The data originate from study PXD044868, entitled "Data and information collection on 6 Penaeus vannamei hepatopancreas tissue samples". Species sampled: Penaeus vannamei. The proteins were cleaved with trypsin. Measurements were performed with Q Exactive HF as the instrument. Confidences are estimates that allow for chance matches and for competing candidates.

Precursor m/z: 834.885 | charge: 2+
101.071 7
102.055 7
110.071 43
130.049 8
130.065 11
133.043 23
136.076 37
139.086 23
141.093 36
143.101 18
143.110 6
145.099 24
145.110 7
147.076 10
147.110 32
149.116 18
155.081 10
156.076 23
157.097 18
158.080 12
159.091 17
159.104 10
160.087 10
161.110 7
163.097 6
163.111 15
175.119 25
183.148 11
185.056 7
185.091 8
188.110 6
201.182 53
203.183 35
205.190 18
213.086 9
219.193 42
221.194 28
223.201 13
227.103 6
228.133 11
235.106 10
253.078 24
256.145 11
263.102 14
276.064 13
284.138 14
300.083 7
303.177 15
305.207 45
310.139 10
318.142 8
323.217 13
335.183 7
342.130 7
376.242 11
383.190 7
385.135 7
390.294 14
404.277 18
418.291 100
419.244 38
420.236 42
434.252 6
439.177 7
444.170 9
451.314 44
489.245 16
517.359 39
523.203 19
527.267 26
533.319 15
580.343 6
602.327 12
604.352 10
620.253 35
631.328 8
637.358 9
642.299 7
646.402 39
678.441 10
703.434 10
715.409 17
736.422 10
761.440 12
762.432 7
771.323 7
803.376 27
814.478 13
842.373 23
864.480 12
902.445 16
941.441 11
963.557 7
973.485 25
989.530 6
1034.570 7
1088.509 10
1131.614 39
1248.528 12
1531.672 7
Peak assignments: 175.119 -> y1, 303.177 -> y2, 489.245 -> y4, 602.327 -> y5, 715.409 -> y6, 814.478 -> y7, 1034.570 -> y9, 1131.614 -> y10, 263.102 -> b2, 235.106 -> a2, 101.071 -> immonium Q, 102.055 -> immonium E, 133.043 -> immonium C(cam), 136.076 -> immonium Y
Rank 1: FDC[Carbamidomethyl]DPGYVLLGEQR
Confidence: 90%
Theoretical neutral mass: 1667.7614 Da | Bonds covered: 9 of 13 | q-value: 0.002 | Protein: Protein mesh (C7M84_003489, A0A423TMW9) | Protein positions: 925-938 | Taxon: Penaeus vannamei | Stretches of unproven order: F1-D2, C3-D4, G6-Y7, G11-E12